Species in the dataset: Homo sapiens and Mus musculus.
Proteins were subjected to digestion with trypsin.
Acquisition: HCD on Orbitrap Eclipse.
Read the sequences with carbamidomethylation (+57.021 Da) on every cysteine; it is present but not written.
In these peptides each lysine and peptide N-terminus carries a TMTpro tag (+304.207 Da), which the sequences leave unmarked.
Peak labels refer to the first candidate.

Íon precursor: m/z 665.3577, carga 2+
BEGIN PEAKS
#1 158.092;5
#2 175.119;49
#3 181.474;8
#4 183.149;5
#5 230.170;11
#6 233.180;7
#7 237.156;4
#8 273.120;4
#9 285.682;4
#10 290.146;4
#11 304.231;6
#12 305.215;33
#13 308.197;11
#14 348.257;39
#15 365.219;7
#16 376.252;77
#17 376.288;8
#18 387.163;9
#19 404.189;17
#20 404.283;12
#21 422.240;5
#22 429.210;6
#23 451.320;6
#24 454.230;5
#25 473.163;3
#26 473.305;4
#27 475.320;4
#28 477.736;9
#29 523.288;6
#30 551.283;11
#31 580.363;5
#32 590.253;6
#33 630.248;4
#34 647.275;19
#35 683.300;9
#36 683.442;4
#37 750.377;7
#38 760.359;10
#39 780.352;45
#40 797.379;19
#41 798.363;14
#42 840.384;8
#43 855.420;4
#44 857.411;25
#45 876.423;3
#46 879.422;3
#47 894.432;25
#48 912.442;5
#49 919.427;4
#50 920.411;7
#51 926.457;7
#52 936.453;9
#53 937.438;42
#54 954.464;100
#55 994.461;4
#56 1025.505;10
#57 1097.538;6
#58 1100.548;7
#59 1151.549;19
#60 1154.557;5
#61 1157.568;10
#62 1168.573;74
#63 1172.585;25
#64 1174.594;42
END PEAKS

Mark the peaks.
y1+ = 175.119 | y2+ = 290.146 | y3+ = 404.189 | y5+ = 590.253 | y6+ = 647.275 | y7+ = 760.359 | y8+ = 857.411 | y8++ = 429.210 | y9+ = 954.464 | y9++ = 477.736 | b1+ = 376.252 | b2+ = 473.305 | b4+ = 683.442 | y1-NH3+ = 158.092 | y2-NH3+ = 273.120 | y3-NH3+ = 387.163 | y6-NH3+ = 630.248 | y8-NH3+ = 840.384 | y9-H2O+ = 936.453 | y9-NH3+ = 937.438 | a1+ = 348.257 | int PPL = 308.197 | int PPLG = 365.219 | int PPLGG = 422.240 | int PLGGE = 454.230 | int PPLGGE = 551.283 | intact tag = 305.215

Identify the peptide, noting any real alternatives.
APPLGGENDR (99%)

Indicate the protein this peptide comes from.
Nitric oxide synthase 1 (Nos1, Q9Z0J4, Mus musculus), residues 246 to 255.

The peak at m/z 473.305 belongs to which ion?
m/z 473.305 = b2+; the first 2 residues (AP), charge 1+.

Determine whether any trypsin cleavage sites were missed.
No, none.